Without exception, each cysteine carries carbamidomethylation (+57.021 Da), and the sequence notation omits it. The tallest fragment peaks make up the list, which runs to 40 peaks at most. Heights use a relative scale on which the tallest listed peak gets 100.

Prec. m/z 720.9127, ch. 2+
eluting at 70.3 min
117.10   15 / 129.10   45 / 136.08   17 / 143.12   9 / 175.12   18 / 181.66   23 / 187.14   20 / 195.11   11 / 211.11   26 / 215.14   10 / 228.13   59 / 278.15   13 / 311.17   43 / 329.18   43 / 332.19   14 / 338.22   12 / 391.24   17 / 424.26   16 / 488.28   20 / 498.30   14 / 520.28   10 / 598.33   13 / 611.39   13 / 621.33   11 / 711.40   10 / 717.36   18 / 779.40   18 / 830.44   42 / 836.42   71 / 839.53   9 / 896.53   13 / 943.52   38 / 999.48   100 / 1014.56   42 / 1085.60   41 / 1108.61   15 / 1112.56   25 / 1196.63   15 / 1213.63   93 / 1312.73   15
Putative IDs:
* KVQAAIINDLAER, 99%
Molecular formula: C62H109N19O20
Theoretical neutral mass: 1439.8096 Da
Error: +0.8 ppm
Bond coverage: 8 of 12
From protein: DNA-directed RNA polymerase subunit beta' (rpoC, P9WGY7)
Organism: Mycobacterium tuberculosis
Observed mass: 1439.811 Da
Residues the ladder does not order: V2-Q3, N8-D9, L10-E12
Ion assignments: 175.12: y1, 488.28: y4, 717.36: y6, 830.44: y7, 943.52: y8, 1014.56: y9, 1085.60: y10, 1312.73: y12, 498.30: b5, 611.39: b6, 1196.63: y11-NH3, 598.33: y11-H2O(2+), 338.22: b3-H2O
Probable second peptide in the scan: VQTIYGGTTEIMK (2+, m/z 720.87): 228.13: b2, 278.15: y2, 329.18: b3, 391.24: y3, 520.28: y4, 621.33: y5, 779.40: y7, 836.42: y8, 999.48: y9, 1112.56: y10

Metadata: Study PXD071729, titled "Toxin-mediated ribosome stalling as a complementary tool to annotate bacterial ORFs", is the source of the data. The analysed material came from Mycobacterium tuberculosis H37Rv. Cleaved with trypsin. Mass spectrometer used: Orbitrap Eclipse.